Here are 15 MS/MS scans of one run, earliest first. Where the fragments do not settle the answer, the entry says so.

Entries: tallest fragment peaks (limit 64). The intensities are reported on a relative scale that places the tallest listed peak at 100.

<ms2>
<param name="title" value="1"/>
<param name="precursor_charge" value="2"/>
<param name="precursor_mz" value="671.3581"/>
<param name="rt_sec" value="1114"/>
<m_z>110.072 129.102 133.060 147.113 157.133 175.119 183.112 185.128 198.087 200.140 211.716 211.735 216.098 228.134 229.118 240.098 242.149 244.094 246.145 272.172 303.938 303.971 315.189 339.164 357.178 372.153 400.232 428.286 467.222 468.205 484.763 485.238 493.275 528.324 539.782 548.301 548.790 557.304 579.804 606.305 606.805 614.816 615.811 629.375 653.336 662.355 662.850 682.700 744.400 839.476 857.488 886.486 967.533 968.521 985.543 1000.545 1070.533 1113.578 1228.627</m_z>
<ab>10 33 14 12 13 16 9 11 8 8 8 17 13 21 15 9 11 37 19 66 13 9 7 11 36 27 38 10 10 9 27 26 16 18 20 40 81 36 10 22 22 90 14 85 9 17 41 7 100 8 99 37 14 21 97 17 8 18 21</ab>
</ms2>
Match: IN[Deamidated]QQLDTKQPR
Match confidence: 99%
Assigned peaks: 175.119 (y1); 272.172 (y2); 400.232 (y3); 528.324 (y4); 629.375 (y5); 315.189 (y5^2); 744.400 (y6); 857.488 (y7); 985.543 (y8); 493.275 (y8^2); 557.304 (y9^2); 1228.627 (y10); 614.816 (y10^2); 229.118 (b2); 357.178 (b3); 485.238 (b4); 839.476 (y7-18); 967.533 (y8-18); 968.521 (y8-17); 484.763 (y8-17^2); 548.301 (y9-18^2); 548.790 (y9-17^2); 606.305 (y10-17^2); 339.164 (b3-18); 467.222 (b4-18); 468.205 (b4-17); 662.355 (p-18^2); 662.850 (p-17^2); 216.098 (internal-N[Deamidated]Q-28); 242.149 (internal-QL); 244.094 (internal-N[Deamidated]Q); 372.153 (internal-N[Deamidated]QQ); 606.805 (y10-17^2 isotope)

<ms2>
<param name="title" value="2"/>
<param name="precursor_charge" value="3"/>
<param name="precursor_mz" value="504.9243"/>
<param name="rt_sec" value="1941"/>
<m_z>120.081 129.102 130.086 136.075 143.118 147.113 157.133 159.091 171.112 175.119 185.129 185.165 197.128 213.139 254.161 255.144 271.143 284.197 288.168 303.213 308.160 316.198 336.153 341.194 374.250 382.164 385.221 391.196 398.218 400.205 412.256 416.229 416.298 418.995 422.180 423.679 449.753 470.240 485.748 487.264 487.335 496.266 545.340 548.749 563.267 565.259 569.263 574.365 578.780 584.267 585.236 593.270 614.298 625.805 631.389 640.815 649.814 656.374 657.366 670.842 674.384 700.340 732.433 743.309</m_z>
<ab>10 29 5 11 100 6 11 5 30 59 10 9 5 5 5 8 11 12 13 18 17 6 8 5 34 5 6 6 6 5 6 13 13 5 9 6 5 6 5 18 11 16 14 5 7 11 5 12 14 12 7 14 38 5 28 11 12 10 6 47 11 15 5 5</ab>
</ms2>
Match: GILAADESTGSIAKR plus an aluminium ion in place of three protons (+23.958 Da), site not determined
Match confidence: 90%
Assigned peaks: 175.119 (y1); 303.213 (y2); 374.250 (y3); 487.335 (y4); 574.365 (y5); 631.389 (y6); 316.198 (y6^2); 732.433 (y7); 171.112 (b2); 284.197 (b3); 565.259 (b6); 143.118 (a2)

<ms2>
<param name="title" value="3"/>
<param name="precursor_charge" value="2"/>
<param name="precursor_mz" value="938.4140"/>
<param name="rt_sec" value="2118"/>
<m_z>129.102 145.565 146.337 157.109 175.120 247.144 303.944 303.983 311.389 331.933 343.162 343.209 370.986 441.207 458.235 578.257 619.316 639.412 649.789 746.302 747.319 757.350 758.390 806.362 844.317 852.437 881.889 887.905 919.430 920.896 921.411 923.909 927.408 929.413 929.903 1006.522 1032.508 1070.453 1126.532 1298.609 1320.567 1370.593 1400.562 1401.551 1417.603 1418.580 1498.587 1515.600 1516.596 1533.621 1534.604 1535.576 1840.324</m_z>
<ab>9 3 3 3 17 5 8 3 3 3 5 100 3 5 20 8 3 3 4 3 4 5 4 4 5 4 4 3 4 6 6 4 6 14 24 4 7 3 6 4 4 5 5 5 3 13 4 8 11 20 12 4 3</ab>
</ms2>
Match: NGKYDLDFKSPDDPAR + a calcium ion in place of two protons (+37.947 Da) (site open)
Match confidence: 40%
Assigned peaks: 175.120 (y1); 343.209 (y3); 458.235 (y4); 757.350 (y7); 1032.508 (y9); 649.789 (y11^2); 578.257 (b5); 844.317 (b7); 1418.580 (b12); 1533.621 (b13); 157.109 (y1-18); 441.207 (y4-17); 1401.551 (b12-17); 1515.600 (b13-18); 1516.596 (b13-17); 929.413 (p-18^2); 929.903 (p-17^2)

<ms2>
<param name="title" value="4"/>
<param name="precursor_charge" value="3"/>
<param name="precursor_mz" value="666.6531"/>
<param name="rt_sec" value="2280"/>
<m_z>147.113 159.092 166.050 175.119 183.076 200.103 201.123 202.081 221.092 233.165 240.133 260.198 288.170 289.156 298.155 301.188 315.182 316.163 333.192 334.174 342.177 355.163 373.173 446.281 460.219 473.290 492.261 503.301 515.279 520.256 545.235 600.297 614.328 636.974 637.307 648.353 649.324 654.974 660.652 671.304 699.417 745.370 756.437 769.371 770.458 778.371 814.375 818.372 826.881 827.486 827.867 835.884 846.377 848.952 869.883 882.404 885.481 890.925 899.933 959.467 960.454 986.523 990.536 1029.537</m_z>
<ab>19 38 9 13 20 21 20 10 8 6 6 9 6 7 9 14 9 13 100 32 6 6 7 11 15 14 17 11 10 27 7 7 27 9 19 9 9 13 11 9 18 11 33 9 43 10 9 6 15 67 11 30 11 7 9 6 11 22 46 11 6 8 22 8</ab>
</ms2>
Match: AQKDEEKMEIQEIQLK with a calcium ion in place of two protons (+37.947 Da); the site is not settled
Match confidence: 40%
Assigned peaks: 147.113 (y1); 260.198 (y2); 649.324 (y10^2); 778.371 (y12^2); 835.884 (y13^2); 899.933 (y14^2); 200.103 (b2); 960.454 (b8); 869.883 (b14^2); 769.371 (y12-18^2); 826.881 (y13-18^2); 890.925 (y14-18^2); 183.076 (b2-17); 660.652 (p-18^3); 355.163 (internal-KDE-18); 373.173 (internal-KDE)

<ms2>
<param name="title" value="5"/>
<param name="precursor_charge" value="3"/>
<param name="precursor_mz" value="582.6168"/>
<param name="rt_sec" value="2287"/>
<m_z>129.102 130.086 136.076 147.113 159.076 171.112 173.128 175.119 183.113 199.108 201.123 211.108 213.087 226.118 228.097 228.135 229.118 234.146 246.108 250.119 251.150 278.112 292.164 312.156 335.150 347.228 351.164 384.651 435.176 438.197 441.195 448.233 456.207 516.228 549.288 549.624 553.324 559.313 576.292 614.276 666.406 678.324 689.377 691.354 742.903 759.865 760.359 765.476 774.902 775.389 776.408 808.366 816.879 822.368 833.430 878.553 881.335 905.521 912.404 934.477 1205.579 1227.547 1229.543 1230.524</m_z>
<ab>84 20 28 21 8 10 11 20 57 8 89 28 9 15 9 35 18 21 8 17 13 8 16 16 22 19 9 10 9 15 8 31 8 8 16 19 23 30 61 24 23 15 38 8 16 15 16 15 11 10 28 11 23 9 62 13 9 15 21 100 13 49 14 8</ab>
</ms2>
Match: LNYKPQEEYPDLSK with a sodium ion in place of a proton (+21.982 Da) (unlocalised)
Match confidence: 90%
Assigned peaks: 147.113 (y1); 234.146 (y2); 347.228 (y3); 559.313 (y5); 1227.547 (y10); 614.276 (y10^2); 678.324 (y11^2); 759.865 (y12^2); 816.879 (y13^2); 228.135 (b2); 129.102 (y1-18); 130.086 (y1-17); 808.366 (y13-17^2); 211.108 (b2-17); 136.076 (Y immonium)

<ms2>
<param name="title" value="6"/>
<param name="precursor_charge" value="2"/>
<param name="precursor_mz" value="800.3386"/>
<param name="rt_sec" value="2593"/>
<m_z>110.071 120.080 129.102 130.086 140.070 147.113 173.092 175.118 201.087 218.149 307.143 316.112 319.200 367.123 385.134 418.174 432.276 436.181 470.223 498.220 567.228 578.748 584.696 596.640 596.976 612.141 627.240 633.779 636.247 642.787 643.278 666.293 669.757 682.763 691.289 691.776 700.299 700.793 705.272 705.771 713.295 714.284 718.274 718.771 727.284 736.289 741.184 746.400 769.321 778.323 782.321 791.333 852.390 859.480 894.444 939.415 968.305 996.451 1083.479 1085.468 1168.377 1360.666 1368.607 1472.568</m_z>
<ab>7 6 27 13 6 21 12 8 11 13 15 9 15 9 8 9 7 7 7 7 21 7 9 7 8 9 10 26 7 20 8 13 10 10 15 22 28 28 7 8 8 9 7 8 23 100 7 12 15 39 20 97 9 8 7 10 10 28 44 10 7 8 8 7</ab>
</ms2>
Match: AEDEEEINAELTAK plus a calcium ion in place of two protons (+37.947 Da), site not determined
Match confidence: 90%
Assigned peaks: 147.113 (y1); 218.149 (y2); 319.200 (y3); 432.276 (y4); 746.400 (y7); 859.480 (y8); 642.787 (y11^2); 700.299 (y12^2); 201.087 (b2); 316.112 (b3); 612.141 (b5); 741.184 (b6); 968.305 (b8); 1168.377 (b10); 129.102 (y1-18); 130.086 (y1-17); 633.779 (y11-18^2); 691.289 (y12-18^2); 691.776 (y12-17^2); 173.092 (a2); 791.333 (p-18^2)

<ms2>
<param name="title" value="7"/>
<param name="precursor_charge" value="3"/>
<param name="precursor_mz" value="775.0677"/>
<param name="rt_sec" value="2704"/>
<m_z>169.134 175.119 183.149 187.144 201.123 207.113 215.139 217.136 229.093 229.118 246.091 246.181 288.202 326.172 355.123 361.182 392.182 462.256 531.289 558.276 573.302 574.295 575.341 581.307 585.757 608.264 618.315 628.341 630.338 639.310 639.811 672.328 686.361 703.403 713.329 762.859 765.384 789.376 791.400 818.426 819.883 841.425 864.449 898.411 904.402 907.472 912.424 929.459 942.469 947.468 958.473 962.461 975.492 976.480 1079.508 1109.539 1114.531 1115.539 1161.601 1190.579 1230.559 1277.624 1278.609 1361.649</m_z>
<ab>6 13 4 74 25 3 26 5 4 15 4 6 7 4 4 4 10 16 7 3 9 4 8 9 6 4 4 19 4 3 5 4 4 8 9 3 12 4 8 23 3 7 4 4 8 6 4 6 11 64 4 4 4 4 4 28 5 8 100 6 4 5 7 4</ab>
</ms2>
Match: no peptide assigned

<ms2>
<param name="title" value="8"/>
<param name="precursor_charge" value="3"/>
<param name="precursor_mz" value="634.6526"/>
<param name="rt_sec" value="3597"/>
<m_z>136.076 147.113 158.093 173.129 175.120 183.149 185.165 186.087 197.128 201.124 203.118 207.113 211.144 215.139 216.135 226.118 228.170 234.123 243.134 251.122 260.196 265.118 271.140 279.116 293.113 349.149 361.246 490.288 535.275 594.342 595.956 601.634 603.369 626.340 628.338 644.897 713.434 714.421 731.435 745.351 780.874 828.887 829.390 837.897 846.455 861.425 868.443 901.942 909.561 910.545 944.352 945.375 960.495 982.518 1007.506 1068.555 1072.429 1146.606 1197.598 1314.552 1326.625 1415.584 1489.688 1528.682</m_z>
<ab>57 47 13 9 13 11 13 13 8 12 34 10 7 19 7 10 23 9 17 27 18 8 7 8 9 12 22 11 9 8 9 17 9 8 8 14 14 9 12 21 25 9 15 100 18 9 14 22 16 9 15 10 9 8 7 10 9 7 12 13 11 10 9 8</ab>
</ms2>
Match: VKNAYEESLDQLETLK with a sodium ion in place of a proton (+21.982 Da); the site is not settled
Match confidence: 90%
Assigned peaks: 147.113 (y1); 260.196 (y2); 361.246 (y3); 490.288 (y4); 603.369 (y5); 731.435 (y6); 868.443 (y7); 1068.555 (y9); 1197.598 (y10); 1326.625 (y11); 1489.688 (y12); 745.351 (y12^2); 780.874 (y13^2); 837.897 (y14^2); 901.942 (y15^2); 601.634 (y15^3); 228.170 (b2); 828.887 (y14-18^2); 829.390 (y14-17^2); 211.144 (b2-17); 158.093 (internal-NA-28); 173.129 (internal-SL-28); 186.087 (internal-NA); 197.128 (internal-TL-18); 201.124 (internal-SL); 215.139 (internal-TL); 243.134 (internal-LE); 265.118 (internal-YE-28); 293.113 (internal-YE); 349.149 (internal-NAY); 136.076 (Y immonium)

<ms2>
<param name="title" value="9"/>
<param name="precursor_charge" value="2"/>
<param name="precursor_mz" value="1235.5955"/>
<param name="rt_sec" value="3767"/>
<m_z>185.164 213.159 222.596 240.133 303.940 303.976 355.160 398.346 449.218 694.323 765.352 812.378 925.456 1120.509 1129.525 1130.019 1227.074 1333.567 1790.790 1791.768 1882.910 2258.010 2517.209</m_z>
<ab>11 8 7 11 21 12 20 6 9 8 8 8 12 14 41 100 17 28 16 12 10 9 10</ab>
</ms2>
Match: VIPAADLSEQISTAGTEASGTGNMK + a sodium ion in place of a proton (+21.982 Da) (site open)
Match confidence: 40%
Assigned peaks: 449.218 (y4); 694.323 (y7); 765.352 (y8); 1333.567 (y14); 1790.790 (y18); 2258.010 (y23); 1129.525 (y23^2); 213.159 (b2); 1120.509 (y23-18^2); 185.164 (a2); 1227.074 (p-17^2); 240.133 (internal-PAA); 355.160 (internal-PAAD); 1130.019 (y23^2 isotope)

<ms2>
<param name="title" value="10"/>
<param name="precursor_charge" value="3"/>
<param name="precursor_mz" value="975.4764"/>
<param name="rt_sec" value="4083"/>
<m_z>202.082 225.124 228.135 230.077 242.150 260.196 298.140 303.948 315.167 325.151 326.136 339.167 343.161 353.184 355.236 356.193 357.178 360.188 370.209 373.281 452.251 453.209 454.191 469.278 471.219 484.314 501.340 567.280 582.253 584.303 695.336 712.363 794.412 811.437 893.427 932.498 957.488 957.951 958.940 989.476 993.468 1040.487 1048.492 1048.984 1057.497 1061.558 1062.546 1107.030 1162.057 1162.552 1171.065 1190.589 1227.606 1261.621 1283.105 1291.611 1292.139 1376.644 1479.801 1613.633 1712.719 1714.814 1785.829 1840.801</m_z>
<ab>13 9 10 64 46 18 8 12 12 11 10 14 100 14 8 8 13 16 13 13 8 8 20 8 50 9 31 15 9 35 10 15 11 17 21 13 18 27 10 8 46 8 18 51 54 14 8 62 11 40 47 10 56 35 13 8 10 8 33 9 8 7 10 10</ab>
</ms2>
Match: NDLQLQVQAEAD[Dehydrated]GLADAEERC[Carbamidomethyl]DQLIK
Match confidence: 75%
Lower-ranked matches: NDLQLQVQAEADGLAD[Dehydrated]AEERC[Carbamidomethyl]DQLIK 10%
The site of the modification is ambiguous.
Assigned peaks for the leading candidate: 260.196 (y2); 373.281 (y3); 501.340 (y4); 932.498 (y7); 1061.558 (y8); 1190.589 (y9); 1261.621 (y10); 1376.644 (y11); 1714.814 (y15); 1785.829 (y16); 893.427 (y16^2); 957.951 (y17^2); 993.468 (y18^2); 1057.497 (y19^2); 1107.030 (y20^2); 1171.065 (y21^2); 1227.606 (y22^2); 1291.611 (y23^2); 230.077 (b2); 343.161 (b3); 471.219 (b4); 584.303 (b5); 712.363 (b6); 811.437 (b7); 484.314 (y4-17); 1048.492 (y19-18^2); 1048.984 (y19-17^2); 1162.057 (y21-18^2); 1162.552 (y21-17^2); 1283.105 (y23-17^2); 325.151 (b3-18); 326.136 (b3-17); 453.209 (b4-18); 454.191 (b4-17); 567.280 (b5-17); 695.336 (b6-17); 794.412 (b7-17); 202.082 (a2); 315.167 (a3); 228.135 (internal-QV); 242.150 (internal-LQ); 339.167 (internal-AD[Dehydrated]GL); 355.236 (internal-LQL); 356.193 (internal-QVQ); 357.178 (internal-DLQ); 370.209 (internal-QLQ); 469.278 (internal-QLQV)

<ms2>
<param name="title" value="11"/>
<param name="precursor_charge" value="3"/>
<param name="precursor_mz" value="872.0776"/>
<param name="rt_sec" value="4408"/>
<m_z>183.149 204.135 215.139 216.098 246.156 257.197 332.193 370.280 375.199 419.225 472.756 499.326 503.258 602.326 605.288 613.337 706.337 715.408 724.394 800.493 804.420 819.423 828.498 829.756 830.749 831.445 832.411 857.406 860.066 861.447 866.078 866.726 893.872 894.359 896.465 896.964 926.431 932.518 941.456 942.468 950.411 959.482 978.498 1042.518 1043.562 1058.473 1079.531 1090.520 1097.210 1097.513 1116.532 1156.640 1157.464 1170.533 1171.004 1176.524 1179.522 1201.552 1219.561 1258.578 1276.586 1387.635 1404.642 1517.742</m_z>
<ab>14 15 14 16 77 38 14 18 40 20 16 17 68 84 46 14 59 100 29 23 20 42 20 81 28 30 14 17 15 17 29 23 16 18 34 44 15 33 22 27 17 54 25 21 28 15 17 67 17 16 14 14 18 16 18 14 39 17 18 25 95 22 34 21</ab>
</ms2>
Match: KKLETDISQIQGEM[Oxidation]EDIVQEAR and a calcium ion in place of two protons (+37.947 Da), position not fixed by the fragments
Match confidence: 90%
Assigned peaks: 246.156 (y2); 375.199 (y3); 503.258 (y4); 602.326 (y5); 959.482 (y8); 893.872 (y15^2); 1058.473 (y18^2); 1179.522 (y20^2); 257.197 (b2); 370.280 (b3); 499.326 (b4); 715.408 (b6); 828.498 (b7); 1043.562 (b9); 1156.640 (b10); 950.411 (b16^2); 941.456 (y8-18); 942.468 (y8-17); 1042.518 (y9-64); 1170.533 (y20-18^2); 1171.004 (y20-17^2); 1176.524 (b20-17^2); 800.493 (a7); 866.078 (p-18^3); 216.098 (internal-SQ)

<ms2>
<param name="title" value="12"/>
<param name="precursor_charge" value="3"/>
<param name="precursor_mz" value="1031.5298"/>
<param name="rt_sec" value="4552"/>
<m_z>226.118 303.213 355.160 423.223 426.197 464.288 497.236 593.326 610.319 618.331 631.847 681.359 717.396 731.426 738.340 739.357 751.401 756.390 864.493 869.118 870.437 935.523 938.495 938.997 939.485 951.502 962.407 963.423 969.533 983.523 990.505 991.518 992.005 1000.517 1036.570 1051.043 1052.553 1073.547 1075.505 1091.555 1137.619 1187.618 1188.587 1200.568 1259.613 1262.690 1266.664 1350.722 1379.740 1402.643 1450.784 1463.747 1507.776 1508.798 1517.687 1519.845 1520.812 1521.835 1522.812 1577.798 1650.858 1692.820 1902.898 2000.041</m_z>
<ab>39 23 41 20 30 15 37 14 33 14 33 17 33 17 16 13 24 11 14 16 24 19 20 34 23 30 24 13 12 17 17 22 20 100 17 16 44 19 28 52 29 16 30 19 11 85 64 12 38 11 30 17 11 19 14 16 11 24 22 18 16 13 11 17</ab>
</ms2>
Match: TKGSMLVSWTPPLDNGGSPITGYWLEKR via the M+2 peak
Match confidence: 90%
Assigned peaks: 303.213 (y2); 731.426 (y5); 951.502 (y7); 1052.553 (y8); 1262.690 (y10); 631.847 (y10^2); 1463.747 (y13); 1577.798 (y14); 1692.820 (y15); 2000.041 (y18); 1000.517 (y18^2); 1051.043 (y19^2); 1187.618 (y21^2); 618.331 (b6); 717.396 (b7); 990.505 (b9); 1091.555 (b10); 1188.587 (b11); 991.518 (y18-18^2); 992.005 (y18-17^2); 1073.547 (b10-18); 423.223 (internal-PPLD); 497.236 (internal-PLDNG)

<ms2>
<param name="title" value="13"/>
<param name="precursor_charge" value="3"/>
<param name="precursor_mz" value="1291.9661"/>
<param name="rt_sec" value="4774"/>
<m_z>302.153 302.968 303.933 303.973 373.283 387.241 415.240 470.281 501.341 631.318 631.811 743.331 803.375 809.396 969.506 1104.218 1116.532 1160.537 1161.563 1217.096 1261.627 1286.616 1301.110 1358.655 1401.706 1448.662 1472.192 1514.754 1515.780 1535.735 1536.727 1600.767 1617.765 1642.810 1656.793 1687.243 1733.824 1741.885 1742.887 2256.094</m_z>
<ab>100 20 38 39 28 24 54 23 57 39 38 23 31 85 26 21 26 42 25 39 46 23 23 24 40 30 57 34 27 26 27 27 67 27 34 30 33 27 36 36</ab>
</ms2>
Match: MVALMQEKNDLQLQVQ[Deamidated]AEADGLADAEERC[Carbamidomethyl]DQLIK
Match confidence: 60%
Lower-ranked matches: MVALMQEKNDLQLQVQAEADGLADAEERC[Carbamidomethyl]DQLIK via the M+1 peak 15%
Either deamidation, or the instrument picked a heavier isotope.
Assigned peaks for the leading candidate: 373.283 (y3); 501.341 (y4); 1261.627 (y10); 631.318 (y10^2); 1617.765 (y14); 809.396 (y14^2); 1116.532 (y20^2); 1301.110 (y23^2); 1472.192 (y26^2); 1600.767 (y28^2); 302.153 (b3); 415.240 (b4); 803.375 (b7); 1160.537 (b10); 1401.706 (b12); 1514.754 (b13); 1642.810 (b14); 1741.885 (b15); 1687.243 (b30^2); 1358.655 (y11-18); 387.241 (a4); 1742.887 (b15 isotope)

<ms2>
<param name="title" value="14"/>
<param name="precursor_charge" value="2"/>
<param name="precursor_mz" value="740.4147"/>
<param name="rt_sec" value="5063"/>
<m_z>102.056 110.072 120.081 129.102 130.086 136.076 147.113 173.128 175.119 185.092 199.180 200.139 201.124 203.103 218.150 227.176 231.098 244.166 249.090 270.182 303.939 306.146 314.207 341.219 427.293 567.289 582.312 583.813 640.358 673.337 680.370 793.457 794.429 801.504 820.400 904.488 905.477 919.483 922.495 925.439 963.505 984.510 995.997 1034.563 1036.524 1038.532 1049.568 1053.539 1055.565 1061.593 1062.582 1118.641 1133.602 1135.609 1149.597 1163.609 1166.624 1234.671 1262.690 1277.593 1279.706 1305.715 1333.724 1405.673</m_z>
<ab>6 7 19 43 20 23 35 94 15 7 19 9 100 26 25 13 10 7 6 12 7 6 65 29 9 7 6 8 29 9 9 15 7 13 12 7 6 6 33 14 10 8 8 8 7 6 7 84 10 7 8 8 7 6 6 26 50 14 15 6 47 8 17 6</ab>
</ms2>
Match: unknown

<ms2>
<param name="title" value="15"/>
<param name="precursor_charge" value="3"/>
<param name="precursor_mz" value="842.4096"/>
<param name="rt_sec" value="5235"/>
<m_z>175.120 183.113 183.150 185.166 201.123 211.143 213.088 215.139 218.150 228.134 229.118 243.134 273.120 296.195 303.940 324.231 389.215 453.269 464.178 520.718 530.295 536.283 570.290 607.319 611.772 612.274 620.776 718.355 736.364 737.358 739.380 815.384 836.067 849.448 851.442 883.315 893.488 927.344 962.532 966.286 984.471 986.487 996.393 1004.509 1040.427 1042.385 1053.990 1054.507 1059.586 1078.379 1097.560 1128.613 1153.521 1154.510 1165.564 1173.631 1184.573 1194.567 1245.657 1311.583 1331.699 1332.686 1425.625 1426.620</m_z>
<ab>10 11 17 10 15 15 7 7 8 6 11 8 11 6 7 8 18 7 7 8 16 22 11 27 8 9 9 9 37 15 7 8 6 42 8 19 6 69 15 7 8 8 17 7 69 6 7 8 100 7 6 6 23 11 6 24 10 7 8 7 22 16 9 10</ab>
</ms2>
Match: MQGTLEDQIIQANPLLEAFGNAK + an aluminium ion in place of three protons (+23.958 Da) (site open)
Match confidence: 90%
Assigned peaks: 218.150 (y2); 389.215 (y4); 536.283 (y5); 607.319 (y6); 736.364 (y7); 849.448 (y8); 962.532 (y9); 1059.586 (y10); 530.295 (y10^2); 1173.631 (y11); 927.344 (b8); 1040.427 (b9); 1153.521 (b10); 201.123 (y2-17); 718.355 (y7-18); 183.150 (internal-PL-28); 211.143 (internal-PL); 215.139 (internal-TL); 243.134 (internal-LE); 324.231 (internal-PLL); 453.269 (internal-PLLE)

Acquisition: Organism of origin: Mus musculus. Proteins were subjected to digestion with trypsin. For these measurements the instrument was Q Exactive HF and fragmentation was done by HCD.